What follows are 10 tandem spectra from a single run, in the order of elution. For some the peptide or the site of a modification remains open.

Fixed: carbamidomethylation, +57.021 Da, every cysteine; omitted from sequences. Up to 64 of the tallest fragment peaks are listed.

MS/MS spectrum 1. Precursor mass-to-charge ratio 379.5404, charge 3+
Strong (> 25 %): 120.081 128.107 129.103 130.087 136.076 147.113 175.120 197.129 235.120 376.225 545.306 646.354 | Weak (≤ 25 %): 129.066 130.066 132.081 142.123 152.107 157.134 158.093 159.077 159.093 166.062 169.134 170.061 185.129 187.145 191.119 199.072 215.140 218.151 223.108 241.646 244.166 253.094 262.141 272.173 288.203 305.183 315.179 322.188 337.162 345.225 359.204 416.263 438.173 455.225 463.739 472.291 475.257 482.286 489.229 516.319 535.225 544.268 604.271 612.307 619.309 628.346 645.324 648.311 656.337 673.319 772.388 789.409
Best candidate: IPHN(+0.98)GQIASAK
How sure: highly likely, 90%
Modified residues: deamidation on N4
Precursor error: +0.7 ppm
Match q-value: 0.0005
From protein: gamma-glutamylcyclotransferase (A0A8R2LUS9)
Residues whose order the peaks leave open: I1-P2, N4-Q6, I7-A8
Assignments: {"y1-H2O": 129.103, "y1-NH3": 130.087, "y1": 147.113, "y2": 218.151, "y3": 305.183, "y9-NH3²⁺": 455.225, "y9²⁺": 463.739, "b6": 648.311, "y8-NH3": 772.388, "y8": 789.409}

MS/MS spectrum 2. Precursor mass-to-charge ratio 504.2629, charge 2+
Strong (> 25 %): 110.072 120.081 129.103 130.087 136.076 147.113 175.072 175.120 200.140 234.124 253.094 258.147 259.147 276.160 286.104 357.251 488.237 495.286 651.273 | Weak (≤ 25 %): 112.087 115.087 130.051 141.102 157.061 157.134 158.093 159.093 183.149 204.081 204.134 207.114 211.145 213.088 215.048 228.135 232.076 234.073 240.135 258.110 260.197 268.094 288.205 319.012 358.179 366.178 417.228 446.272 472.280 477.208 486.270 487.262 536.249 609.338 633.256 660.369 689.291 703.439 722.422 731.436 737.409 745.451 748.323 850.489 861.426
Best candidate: (+42.01)-DQLHDPLK
How sure: highly likely, 85%
Modified residues: acetylation on the N-terminus
Precursor error: +2.9 ppm
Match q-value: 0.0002
Residues whose order the peaks leave open: none
Assignments: {"immonium H": 110.072, "y1-H2O": 129.103, "a1": 130.051, "y1-NH3": 130.087, "y1": 147.113, "a2": 258.110, "y2": 260.197, "b2-H2O": 268.094, "b2": 286.104, "y3": 357.251, "int LHD": 366.178, "y7-NH3²⁺": 417.228, "y4": 472.280, "b4": 536.249, "y5": 609.338, "b5-H2O": 633.256, "b5": 651.273, "y6": 722.422, "b6": 748.323, "y7": 850.489, "b7": 861.426}

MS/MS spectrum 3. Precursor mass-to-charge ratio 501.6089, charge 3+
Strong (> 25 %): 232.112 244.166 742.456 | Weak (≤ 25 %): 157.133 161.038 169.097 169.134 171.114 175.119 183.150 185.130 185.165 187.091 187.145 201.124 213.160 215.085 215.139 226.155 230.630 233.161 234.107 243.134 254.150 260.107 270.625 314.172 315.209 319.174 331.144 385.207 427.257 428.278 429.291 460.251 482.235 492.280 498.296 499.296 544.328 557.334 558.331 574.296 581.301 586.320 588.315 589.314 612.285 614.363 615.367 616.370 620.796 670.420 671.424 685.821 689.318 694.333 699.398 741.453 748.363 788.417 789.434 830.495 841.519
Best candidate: GKDALTLLDNPSTR picked at isotope +2
How sure: highly likely, 85%
Modified residues: none
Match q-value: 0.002
Residues whose order the peaks leave open: G1-T6, P11-T13
Assignments: {"b2-NH3": 169.097, "y1": 175.119, "y4²⁺": 230.630, "y4": 460.251, "y5": 574.296, "b6": 586.320, "y6": 689.318, "b7": 699.398}

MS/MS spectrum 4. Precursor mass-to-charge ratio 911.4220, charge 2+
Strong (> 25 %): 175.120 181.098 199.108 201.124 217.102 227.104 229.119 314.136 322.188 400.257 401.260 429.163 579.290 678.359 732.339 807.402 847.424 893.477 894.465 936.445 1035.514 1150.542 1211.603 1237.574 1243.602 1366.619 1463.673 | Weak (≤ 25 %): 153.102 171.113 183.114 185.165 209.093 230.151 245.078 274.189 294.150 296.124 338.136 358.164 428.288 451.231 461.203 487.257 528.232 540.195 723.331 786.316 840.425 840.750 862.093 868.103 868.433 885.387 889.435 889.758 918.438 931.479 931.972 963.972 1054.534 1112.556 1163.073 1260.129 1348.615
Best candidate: LDEPESDVEEVQEFR picked at isotope +1
How sure: highly likely, 90%
Modified residues: none
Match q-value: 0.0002
From protein: TSP C-terminal domain-containing protein (A0A8R2R0G2)
Residues whose order the peaks leave open: L1-D2
Assignments: {"y1": 175.120, "int EP-CO": 199.108, "a2": 201.124, "int EP-H2O": 209.093, "int EP": 227.104, "b2": 229.119, "int DE": 245.078, "int PES-H2O": 296.124, "int PES": 314.136, "y2": 322.188, "b3": 358.164, "int PESD": 429.163, "y3": 451.231, "int PESDV": 528.232, "y4": 579.290, "y5": 678.359, "y12-H2O²⁺": 723.331, "y12²⁺": 732.339, "b7": 786.316, "y6": 807.402, "b8": 885.387, "y7-H2O": 918.438, "y7": 936.445, "y8": 1035.514, "y9": 1150.542, "y10": 1237.574, "y11-H2O": 1348.615, "y11": 1366.619, "y12": 1463.673}

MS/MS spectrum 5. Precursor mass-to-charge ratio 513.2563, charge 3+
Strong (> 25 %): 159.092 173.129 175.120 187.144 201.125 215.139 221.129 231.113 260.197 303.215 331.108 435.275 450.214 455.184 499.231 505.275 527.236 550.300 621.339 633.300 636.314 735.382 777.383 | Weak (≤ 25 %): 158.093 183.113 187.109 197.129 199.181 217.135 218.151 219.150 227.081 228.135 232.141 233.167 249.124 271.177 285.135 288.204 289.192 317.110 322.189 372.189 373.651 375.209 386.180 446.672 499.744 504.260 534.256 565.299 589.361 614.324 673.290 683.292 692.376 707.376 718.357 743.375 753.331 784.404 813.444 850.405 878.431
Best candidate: QFVFHTPDFEAAK picked at isotope +1
How sure: about even, 55%
Assignments: {"y2-NH3": 201.125, "y2": 218.151, "y3-H2O": 271.177, "y3": 289.192, "b6-NH3²⁺": 372.189, "b3": 375.209, "y9-NH3²⁺": 499.744, "b4-H2O": 504.260, "y5": 565.299, "y7": 777.383, "y8": 878.431}

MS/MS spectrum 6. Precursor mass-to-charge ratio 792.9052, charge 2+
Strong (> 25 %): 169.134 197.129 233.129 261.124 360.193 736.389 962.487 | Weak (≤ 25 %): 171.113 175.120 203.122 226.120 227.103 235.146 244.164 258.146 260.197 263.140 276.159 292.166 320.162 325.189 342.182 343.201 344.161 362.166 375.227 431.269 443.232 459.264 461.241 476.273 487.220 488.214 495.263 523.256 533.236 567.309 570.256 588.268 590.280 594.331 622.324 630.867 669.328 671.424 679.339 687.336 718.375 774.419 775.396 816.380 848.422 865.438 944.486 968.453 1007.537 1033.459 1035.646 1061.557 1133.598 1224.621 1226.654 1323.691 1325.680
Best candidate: YPVYVPEPYTVEK picked at isotope +1
How sure: almost certain, 99%
Modified residues: none
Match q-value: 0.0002
Residues whose order the peaks leave open: Y1-P2, P8-Y9, E12-K13
Assignments: {"int PV-CO": 169.134, "int PV": 197.129, "int PE": 227.103, "a2": 233.129, "int VY-CO": 235.146, "y2-H2O": 258.146, "b2": 261.124, "int VY": 263.140, "y2": 276.159, "b3-H2O": 342.182, "b3": 360.193, "y3": 375.227, "int PVYV": 459.264, "int PYTV": 461.241, "y4": 476.273, "int PEPY": 487.220, "a4": 495.263, "b4": 523.256, "int PEPYT": 588.268, "a5": 594.331, "b5": 622.324, "int PEPYTV": 687.336, "y6-H2O": 718.375, "y6": 736.389, "b7": 848.422, "y7": 865.438, "y8-H2O": 944.486, "y8": 962.487, "y9": 1061.557, "y10": 1224.621, "y11": 1323.691}

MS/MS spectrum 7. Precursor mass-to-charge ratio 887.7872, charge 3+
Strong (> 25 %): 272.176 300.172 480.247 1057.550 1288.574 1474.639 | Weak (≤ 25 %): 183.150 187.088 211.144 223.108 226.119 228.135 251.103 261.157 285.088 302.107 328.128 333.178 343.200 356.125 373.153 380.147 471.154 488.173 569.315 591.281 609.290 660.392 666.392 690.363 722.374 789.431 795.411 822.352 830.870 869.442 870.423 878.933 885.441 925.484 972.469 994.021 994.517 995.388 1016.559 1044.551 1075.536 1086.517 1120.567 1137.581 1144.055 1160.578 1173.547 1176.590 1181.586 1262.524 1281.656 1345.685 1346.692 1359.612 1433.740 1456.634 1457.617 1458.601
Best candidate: GLESWTHLFHLSDNRDQLHINK picked at isotope +1
How sure: highly likely, 90%
Modified residues: none
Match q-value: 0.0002
Residues whose order the peaks leave open: G1-S4, L8-F9, H10-D13, N14-L18, N21-K22
Assignments: {"y2": 261.157, "y9²⁺": 569.315, "y13²⁺": 795.411, "y15²⁺": 925.484, "y16²⁺": 994.021, "y16²⁺+i": 994.517, "y17²⁺": 1044.551, "b18²⁺": 1075.536, "y9-NH3": 1120.567, "y18²⁺": 1137.581, "b19²⁺": 1144.055}

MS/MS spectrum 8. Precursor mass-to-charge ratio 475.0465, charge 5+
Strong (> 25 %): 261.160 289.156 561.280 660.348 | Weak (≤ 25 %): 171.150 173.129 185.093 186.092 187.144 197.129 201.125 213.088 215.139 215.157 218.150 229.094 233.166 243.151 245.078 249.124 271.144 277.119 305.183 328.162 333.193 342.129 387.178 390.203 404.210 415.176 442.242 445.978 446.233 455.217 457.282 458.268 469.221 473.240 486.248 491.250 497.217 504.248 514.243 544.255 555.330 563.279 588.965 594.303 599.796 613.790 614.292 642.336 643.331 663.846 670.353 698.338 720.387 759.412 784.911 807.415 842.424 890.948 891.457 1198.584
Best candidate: FEITVPDELKDYLHDIHSAK picked at isotope +1
How sure: almost certain, 99%
Modified residues: none
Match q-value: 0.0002
Residues whose order the peaks leave open: F1-E2, D11-L13, A19-K20
Assignments: {"y2-NH3": 201.125, "y2": 218.150, "a2": 249.124, "b2": 277.119, "y3": 305.183, "int PDE": 342.129, "b3": 390.203, "y7²⁺": 404.210, "y4": 442.242, "int PDEL": 455.217, "b4-H2O": 473.240, "b4": 491.250, "y5": 555.330, "y15³⁺": 594.303, "y10²⁺": 599.796, "y11²⁺": 663.846, "y6": 670.353, "int PDELKD": 698.338, "y12²⁺": 720.387, "y13²⁺": 784.911, "y7": 807.415, "y14²⁺": 842.424, "y15²⁺": 890.948, "y15²⁺+i": 891.457, "y10": 1198.584}

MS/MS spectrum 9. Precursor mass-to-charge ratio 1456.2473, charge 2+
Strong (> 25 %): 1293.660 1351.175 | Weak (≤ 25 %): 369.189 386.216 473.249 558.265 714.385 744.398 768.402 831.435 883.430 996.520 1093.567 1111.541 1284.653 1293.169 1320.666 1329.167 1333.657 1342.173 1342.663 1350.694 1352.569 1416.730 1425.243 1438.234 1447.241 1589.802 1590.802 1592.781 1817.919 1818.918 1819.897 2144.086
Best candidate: LPN(+0.98)GQTRPLDIDTLGNMLESSALSPNR picked at isotope +1
How sure: highly likely, 90%
Modified residues: deamidation on N3
Residues whose order the peaks leave open: L1-N3, G4-R7, P8-D10, I11-D12, T13-E19, S21-L23, P25-R27
Assignments: {"y3-NH3": 369.189, "y3": 386.216, "y4": 473.249, "y7": 744.398, "b7": 768.402, "y8": 831.435, "b10": 1093.567, "y24-NH3²⁺": 1284.653, "y24²⁺": 1293.169, "y24²⁺+i": 1293.660, "y15": 1589.802, "y15+i": 1590.802, "y17": 1817.919, "y17+i": 1818.918, "b17-H2O": 1819.897}

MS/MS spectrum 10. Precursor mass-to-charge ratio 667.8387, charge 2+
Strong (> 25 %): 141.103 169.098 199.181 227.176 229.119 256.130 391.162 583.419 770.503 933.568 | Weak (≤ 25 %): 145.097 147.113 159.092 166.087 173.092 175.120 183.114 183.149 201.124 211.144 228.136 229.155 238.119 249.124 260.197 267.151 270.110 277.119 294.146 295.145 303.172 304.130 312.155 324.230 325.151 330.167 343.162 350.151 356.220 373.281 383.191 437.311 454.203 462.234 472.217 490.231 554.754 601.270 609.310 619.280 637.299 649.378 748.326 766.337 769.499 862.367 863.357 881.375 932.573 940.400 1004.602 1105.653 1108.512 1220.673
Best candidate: ILPASSFFENLN(-17.03)
How sure: about even, 40%
Lower-ranked matches: ILPASSFFEN(-17.03)LN - less likely, 25%
Assignments (top candidate): {"a2": 199.181, "b2": 227.176, "y2": 229.119, "int PAS-H2O": 238.119, "int PAS": 256.130, "b3": 324.230, "y3-H2O": 325.151, "y3": 343.162, "int FEN": 391.162, "int PASSF": 490.231, "y5-H2O": 601.270, "y5": 619.280, "int PASSFF": 637.299, "y6-H2O": 748.326, "y6": 766.337, "y8": 940.400, "y10": 1108.512}

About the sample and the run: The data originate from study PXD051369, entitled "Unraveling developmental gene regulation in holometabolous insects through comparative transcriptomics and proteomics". Origin (species): Bombyx mori. Sample conditions: material: whole animal; time: pupa, day 3 post-pupation; stage: pupa. The peptides result from digestion with trypsin. MS/MS on Orbitrap Exploris 480, fragmentation by HCD.